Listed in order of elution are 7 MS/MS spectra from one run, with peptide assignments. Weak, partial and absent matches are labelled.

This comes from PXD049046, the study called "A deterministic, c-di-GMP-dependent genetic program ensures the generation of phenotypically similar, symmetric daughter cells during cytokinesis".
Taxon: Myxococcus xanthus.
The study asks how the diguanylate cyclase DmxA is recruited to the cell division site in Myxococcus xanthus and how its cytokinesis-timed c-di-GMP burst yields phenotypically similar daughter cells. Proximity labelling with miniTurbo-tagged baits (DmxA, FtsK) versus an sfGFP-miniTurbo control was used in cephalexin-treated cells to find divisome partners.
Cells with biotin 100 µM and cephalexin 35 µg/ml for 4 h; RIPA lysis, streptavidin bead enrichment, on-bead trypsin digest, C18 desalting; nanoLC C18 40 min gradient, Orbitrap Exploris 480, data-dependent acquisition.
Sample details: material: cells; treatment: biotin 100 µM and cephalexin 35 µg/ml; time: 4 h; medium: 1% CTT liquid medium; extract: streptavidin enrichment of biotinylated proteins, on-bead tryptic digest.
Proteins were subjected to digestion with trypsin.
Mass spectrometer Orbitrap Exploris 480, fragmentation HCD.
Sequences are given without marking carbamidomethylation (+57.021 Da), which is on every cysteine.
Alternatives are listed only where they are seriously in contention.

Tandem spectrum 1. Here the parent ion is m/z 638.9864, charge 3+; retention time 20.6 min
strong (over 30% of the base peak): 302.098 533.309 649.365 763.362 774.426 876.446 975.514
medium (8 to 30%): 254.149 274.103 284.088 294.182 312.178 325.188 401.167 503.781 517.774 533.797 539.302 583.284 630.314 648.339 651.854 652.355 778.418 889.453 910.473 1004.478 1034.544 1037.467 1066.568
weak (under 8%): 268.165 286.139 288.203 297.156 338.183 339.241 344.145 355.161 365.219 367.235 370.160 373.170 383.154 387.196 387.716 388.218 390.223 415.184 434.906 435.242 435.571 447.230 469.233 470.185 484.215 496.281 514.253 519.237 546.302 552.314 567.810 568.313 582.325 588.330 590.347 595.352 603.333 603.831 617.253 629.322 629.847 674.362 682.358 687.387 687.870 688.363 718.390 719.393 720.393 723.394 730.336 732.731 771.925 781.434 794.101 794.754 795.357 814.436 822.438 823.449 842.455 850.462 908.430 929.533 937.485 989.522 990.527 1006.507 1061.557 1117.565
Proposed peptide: LFGDAPSPTADPAQVASNR picked at isotope +1
Chance of being right: 0.50
What each peak is:
447.23	y4
546.30	y5
583.28	b6-H2O
674.36	y6
842.46	y8

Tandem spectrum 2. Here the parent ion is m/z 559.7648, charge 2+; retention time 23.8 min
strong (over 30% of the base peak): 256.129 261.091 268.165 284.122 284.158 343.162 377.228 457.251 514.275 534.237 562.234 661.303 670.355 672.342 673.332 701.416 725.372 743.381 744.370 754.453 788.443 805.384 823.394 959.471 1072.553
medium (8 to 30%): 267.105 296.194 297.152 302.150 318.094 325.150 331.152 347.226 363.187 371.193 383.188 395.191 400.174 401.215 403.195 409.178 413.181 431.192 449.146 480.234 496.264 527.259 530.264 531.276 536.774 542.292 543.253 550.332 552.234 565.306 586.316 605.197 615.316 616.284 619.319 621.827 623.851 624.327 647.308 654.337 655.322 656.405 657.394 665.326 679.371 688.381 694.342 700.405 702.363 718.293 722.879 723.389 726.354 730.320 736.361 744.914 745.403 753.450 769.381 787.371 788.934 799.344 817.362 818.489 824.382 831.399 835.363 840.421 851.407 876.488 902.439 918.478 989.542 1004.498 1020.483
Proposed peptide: MEMGLVSSPAP
Chance of being right: 0.85
Modifications: none
Calculated mass: 1117.5148 Da
What each peak is:
261.09	b2
284.16	y3
371.19	y4
449.15	b4
534.24	a5
562.23	b5
661.30	b6
730.32	b7-H2O
817.36	b8-H2O
835.36	b8
840.42	y9-H2O

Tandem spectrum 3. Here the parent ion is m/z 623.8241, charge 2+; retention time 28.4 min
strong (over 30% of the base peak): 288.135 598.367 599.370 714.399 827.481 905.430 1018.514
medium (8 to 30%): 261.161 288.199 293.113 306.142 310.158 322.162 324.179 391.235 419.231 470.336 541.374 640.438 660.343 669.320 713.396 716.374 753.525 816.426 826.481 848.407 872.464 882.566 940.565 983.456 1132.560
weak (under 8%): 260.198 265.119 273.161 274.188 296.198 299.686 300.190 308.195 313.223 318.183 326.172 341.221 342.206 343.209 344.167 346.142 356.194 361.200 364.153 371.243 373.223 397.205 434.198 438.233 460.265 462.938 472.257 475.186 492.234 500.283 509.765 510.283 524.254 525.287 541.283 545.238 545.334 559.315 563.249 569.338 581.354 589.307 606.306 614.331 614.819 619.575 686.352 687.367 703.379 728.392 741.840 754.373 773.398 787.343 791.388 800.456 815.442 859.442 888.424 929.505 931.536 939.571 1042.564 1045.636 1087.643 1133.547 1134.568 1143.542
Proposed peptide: INIGGMAEVWR picked at isotope +1
Chance of being right: 0.98
Modifications: none
Calculated mass: 1244.6336 Da
What each peak is:
313.22	a3
322.16	y5-NH3++
341.22	b3
344.17	y2-NH3
361.20	y2
438.23	b5-NH3
460.27	y3
509.77	y9++
589.31	y4
614.33	p-H2O++
614.82	p-NH3++
660.34	y5
791.39	y6
848.41	y7
905.43	y8
1018.51	y9
1132.56	y10

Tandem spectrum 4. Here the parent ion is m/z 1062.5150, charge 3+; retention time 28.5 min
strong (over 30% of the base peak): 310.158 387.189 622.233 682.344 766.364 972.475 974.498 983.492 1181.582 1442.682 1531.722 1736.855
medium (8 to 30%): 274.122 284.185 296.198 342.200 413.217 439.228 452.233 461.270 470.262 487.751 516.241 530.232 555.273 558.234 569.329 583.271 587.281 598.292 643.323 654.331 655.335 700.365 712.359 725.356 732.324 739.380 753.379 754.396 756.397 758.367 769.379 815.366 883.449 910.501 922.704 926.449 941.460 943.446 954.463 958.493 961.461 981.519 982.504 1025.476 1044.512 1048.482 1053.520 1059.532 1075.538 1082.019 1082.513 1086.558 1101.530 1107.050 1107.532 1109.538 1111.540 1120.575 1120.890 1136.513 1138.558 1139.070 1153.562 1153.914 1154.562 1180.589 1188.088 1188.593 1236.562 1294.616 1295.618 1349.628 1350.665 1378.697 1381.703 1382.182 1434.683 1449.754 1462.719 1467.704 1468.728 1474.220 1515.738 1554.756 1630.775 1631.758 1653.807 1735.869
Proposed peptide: ICLIEASNAPK(+226.08)MVPACQTPM(+15.99)AEGQVVK picked at isotope +1
Chance of being right: 0.40
What each peak is:
274.12	b2
439.23	y8++
487.75	y9++
558.23	int PACQT
583.27	int PK(+226.08)M
682.34	int PK(+226.08)MV
700.37	b6
712.36	b11++
766.36	y14++
769.38	b7-H2O
883.45	b8-H2O
910.50	y9-CH4SO
954.46	b9-H2O
972.48	b9
974.50	y9
1075.54	y10
1107.05	y18++
1154.56	b19++
1434.68	y13
1531.72	y14
1554.76	b12
1630.78	y15
1653.81	b13

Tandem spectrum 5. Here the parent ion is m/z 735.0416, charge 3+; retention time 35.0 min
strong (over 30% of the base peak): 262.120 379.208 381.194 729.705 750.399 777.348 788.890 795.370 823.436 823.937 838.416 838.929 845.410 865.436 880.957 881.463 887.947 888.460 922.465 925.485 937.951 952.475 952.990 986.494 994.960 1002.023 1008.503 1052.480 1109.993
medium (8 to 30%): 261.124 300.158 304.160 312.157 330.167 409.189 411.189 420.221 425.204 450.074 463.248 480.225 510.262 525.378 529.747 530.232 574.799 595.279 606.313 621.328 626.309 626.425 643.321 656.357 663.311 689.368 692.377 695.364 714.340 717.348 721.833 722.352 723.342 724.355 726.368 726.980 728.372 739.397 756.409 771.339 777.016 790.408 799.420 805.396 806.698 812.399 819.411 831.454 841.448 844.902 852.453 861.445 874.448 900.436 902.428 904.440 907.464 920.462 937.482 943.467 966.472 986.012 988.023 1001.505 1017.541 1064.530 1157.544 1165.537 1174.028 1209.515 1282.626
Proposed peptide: unknown

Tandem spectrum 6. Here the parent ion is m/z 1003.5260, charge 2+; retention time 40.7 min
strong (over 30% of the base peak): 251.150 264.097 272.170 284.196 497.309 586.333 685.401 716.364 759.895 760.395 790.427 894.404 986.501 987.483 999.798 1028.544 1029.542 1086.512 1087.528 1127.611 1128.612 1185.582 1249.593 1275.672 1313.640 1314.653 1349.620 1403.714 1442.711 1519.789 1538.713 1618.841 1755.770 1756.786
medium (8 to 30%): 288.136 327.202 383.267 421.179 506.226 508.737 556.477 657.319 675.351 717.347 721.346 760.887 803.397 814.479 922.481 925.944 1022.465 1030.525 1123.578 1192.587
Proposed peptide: AVLVNIFGGIMKCDVIAEG
Chance of being right: 0.90
Modifications: only the fixed ones
Calculated mass: 2005.0377 Da
What each peak is:
284.20	b3
383.27	b4
497.31	b5
759.90	b14++
760.40	b14++ isotope
803.40	y15-H2O++
814.48	b8
1022.47	y9
1249.59	y12

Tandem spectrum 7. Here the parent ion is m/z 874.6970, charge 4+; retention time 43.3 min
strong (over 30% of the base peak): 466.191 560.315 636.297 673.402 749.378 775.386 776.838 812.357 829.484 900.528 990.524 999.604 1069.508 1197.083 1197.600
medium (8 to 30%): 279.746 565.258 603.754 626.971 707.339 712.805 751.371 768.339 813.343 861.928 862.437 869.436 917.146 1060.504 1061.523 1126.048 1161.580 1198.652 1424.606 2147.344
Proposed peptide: LGGEQSGHLIFLDHTTTGDGTLAALQLLAVMCR
Chance of being right: 0.90
Modifications: only the fixed ones
Calculated mass: 3494.7650 Da
What each peak is:
466.19	y3
565.26	y4
636.30	y5
749.38	y6
990.52	y8
1060.50	b21-H2O++
1069.51	b21++
1126.05	b22++
1161.58	b23++
1197.08	b24++